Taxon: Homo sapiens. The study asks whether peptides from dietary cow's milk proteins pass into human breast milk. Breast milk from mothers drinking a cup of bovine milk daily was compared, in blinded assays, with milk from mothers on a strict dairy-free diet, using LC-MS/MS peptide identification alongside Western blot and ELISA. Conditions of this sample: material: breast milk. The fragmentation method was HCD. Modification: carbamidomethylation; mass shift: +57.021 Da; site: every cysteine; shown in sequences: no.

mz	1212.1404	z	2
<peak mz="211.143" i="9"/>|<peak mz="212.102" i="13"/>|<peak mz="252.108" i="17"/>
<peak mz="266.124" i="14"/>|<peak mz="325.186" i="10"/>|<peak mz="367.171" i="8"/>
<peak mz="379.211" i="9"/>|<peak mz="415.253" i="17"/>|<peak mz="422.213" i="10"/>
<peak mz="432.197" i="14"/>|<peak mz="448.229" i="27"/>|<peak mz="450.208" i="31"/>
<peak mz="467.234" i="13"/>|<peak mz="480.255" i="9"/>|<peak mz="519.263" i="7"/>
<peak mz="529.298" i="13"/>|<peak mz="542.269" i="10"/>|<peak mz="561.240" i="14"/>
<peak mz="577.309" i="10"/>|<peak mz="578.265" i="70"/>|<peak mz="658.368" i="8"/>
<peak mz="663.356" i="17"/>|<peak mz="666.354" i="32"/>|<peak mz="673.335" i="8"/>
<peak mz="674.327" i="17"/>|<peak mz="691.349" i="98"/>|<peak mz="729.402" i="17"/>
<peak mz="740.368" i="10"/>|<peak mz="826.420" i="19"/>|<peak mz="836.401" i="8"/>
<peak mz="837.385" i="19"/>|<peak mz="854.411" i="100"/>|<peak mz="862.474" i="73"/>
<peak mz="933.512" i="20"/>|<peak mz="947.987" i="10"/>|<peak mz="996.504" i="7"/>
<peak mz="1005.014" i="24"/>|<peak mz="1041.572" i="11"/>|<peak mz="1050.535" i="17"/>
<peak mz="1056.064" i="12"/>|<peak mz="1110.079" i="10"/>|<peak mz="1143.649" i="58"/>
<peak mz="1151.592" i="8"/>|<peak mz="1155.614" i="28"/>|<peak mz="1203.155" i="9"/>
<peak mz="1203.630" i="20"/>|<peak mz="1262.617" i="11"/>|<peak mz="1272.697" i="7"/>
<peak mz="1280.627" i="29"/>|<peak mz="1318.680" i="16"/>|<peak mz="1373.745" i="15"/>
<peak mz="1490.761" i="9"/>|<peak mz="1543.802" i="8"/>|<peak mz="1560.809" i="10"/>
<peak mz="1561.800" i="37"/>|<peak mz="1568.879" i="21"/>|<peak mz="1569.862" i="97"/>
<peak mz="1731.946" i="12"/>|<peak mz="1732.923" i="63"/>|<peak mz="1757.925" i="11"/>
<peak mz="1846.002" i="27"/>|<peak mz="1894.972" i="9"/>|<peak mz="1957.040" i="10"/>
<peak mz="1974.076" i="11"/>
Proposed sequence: NPTHQIYPVTQ[Deamidated]PLAPVHNPISV (99%)
Precursor mass error: +0.7 ppm
Source protein: Beta-casein (CSN2, P05814)
Position in protein: 205-226
Measured neutral mass: 2422.266 Da
Order taken from the database: N1-P2, P8-V9, P12-L13, P15-V16, P19-I20, S21-V22
Ion assignments:
| m/z | ion |
|---|---|
| 211.143 | int PL |
| 212.102 | b(2) |
| 252.108 | int HN |
| 266.124 | int HQ |
| 325.186 | int NPI |
| 367.171 | int THQ |
| 415.253 | y(4) |
| 422.213 | a(4) |
| 432.197 | b(4)-H2O |
| 448.229 | int PVHN |
| 450.208 | b(4) |
| 480.255 | int THQI |
| 529.298 | y(5) |
| 542.269 | int HQIY |
| 561.240 | b(5)-NH3 |
| 577.309 | int PTHQI |
| 578.265 | b(5) |
| 658.368 | int PVHNPI |
| 663.356 | a(6) |
| 666.354 | y(6) |
| 673.335 | b(6)-H2O |
| 674.327 | b(6)-NH3 |
| 691.349 | b(6) |
| 740.368 | int PTHQIY |
| 826.420 | a(7) |
| 836.401 | b(7)-H2O |
| 837.385 | b(7)-NH3 |
| 854.411 | b(7) |
| 862.474 | y(8) |
| 933.512 | y(9) |
| 947.987 | b(17)^2+ |
| 996.504 | b(18)-NH3^2+ |
| 1005.014 | b(18)^2+ |
| 1050.535 | b(9) |
| 1056.064 | y(19)^2+ |
| 1110.079 | b(20)^2+ |
| 1143.649 | y(11) |
| 1151.592 | b(10) |
| 1203.630 | precursor-NH3^2+ |
| 1262.617 | b(11)-H2O |
| 1272.697 | y(12) |
| 1280.627 | b(11) |
| 1373.745 | y(13) |
| 1490.761 | b(13) |
| 1561.800 | b(14) |
| 1569.862 | y(15) |
| 1732.923 | y(16) |
| 1757.925 | b(16) |
| 1846.002 | y(17) |
| 1894.972 | b(17) |
| 1957.040 | y(18)-NH3 |
| 1974.076 | y(18) |